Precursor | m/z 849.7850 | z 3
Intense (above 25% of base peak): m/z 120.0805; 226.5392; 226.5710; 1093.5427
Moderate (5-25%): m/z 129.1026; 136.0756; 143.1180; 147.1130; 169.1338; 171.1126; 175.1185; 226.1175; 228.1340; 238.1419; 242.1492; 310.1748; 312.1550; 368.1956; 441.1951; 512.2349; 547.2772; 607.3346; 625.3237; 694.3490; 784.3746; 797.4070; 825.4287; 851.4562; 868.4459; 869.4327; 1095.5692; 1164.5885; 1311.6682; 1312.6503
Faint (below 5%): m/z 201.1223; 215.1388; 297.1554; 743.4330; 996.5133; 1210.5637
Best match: GLPVDEALSLLQFAPQAASETVYK
Estimated probability: 0.90
Modifications: none; Chemical formula: C116H183N27O37; Calculated monoisotopic mass: 2546.3268 Da; Precursor mass error: +2.5 ppm; Matched intensity: 56%; Cleavages seen: 9 of 23
Peak assignments:
ion	m/z
imm(F)	120.0805
y1-H2O+	129.1026
imm(Y)	136.0756
a2+	143.1180
y1+	147.1130
b2+	171.1126
internal LS	201.1223
internal PQ	226.1175
internal LQ	242.1492
internal APQ	297.1554
y2+	310.1748
internal PVD	312.1550
internal APQA	368.1956
internal PVDE	441.1951
internal PVDEA	512.2349
y10++	547.2772
internal PVDEAL	625.3237
y7+	797.4070
y8+	868.4459
y9+	996.5133
y10+	1093.5427
y11+	1164.5885
y12+	1311.6682

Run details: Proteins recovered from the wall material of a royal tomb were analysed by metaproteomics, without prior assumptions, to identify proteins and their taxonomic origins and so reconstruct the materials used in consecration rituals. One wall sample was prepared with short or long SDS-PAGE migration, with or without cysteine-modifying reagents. Sample details: material: tomb wall material. Protease: trypsin. How were the spectra acquired? On Orbitrap Exploris 480, using HCD.